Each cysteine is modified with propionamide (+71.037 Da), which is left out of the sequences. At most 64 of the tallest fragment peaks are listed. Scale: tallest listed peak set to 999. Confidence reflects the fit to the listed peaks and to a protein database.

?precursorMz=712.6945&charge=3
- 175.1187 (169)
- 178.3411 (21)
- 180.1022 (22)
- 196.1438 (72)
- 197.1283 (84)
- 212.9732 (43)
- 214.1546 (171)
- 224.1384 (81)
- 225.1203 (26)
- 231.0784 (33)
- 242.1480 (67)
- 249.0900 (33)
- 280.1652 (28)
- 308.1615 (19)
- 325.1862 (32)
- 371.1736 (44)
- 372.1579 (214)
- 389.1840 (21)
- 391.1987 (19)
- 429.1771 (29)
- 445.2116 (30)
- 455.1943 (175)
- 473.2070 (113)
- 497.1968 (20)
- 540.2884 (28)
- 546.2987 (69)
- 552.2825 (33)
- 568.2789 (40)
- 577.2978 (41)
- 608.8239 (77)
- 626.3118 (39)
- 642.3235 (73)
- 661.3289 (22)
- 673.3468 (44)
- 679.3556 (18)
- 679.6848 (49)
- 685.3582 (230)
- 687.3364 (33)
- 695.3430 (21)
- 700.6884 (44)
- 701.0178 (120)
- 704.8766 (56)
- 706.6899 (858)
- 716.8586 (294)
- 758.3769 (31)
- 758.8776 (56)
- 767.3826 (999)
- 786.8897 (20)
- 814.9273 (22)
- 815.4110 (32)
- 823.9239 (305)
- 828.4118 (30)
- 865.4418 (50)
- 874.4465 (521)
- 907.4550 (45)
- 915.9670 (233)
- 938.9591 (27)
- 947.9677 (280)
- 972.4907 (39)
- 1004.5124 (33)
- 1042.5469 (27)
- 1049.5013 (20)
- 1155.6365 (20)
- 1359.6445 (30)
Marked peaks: 175.1187 = y1+, 214.1546 = a2+, 224.1384 = b2-H2O+, 225.1203 = b2-NH3+, 231.0784 = internal M(ox)T-H2O, 242.1480 = b2+, 249.0900 = internal M(ox)T, 325.1862 = b3-CH4SO+, 371.1736 = b3-H2O+, 372.1579 = b3-NH3+, 389.1840 = b3+, 473.2070 = b4-NH3+, 546.2987 = y4+, 552.2825 = y9++, 608.8239 = y10++, 661.3289 = y5+, 673.3468 = y11++, 687.3364 = b6-NH3+, 706.6899 = precursor-H2O+++, 716.8586 = y12++, 758.3769 = y13-H2O++, 758.8776 = y13-NH3++, 767.3826 = y13++, 786.8897 = b14-H2O++, 814.9273 = y14-H2O++, 815.4110 = y14-NH3++, 823.9239 = y14++, 865.4418 = y15-H2O++, 874.4465 = y15++, 915.9670 = y16-CH4SO++, 938.9591 = y16-H2O++, 947.9677 = y16++, 972.4907 = b17-H2O++, 1004.5124 = y17++
Hits:
  QLM(ox)TLTSELSQARDENKR | 0.99
Molecular formula: C86H150N28O33S
Precursor error: -1.1 ppm
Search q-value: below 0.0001
Protein match: Ezrin (EZR, P31976)
Observed mass: 2135.062 Da
Order not fixed by the main ion series: S10-R13, E15-K17

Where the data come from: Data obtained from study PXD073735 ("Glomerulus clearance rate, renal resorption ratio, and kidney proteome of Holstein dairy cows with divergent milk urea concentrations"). Taxon: Bos taurus. Protease: trypsin. MS instrument: Q Exactive HF.